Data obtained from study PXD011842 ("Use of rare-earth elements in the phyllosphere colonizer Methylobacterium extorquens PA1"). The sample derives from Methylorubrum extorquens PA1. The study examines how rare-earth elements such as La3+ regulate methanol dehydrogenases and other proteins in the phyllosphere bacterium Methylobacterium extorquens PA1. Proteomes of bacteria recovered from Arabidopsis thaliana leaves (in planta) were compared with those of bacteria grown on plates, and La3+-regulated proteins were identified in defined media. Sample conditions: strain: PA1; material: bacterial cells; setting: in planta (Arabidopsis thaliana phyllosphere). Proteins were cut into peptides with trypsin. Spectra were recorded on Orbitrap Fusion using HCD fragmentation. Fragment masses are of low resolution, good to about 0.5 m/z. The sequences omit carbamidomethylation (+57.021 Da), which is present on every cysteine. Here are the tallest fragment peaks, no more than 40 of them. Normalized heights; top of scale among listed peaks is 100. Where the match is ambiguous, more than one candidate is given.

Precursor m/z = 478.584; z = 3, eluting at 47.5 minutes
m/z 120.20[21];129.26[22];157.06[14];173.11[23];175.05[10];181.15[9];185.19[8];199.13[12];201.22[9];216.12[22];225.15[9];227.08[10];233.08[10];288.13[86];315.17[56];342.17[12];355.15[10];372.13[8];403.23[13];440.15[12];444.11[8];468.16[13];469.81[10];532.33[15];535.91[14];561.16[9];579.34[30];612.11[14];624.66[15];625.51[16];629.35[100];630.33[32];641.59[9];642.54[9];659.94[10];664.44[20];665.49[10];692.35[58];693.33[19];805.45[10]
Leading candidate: SHPEAGLLPEDLR [confident, 99%]
Elemental formula: C62H100N18O21
Calculated monoisotopic mass: 1432.7310 Da
Matched intensity: 52%
Bonds covered: 8 of 12
Residues whose order the peaks leave open: S1-H2, P3-G6
Annotation:
- 175.05: y1
- 225.15: b2
- 288.13: y2
- 315.17: y5 2+
- 372.13: y6 2+
- 403.23: y3
- 532.33: y4
- 579.34: b6
- 629.35: y5
- 692.35: b7
- 693.33: b7 isotope
- 805.45: b8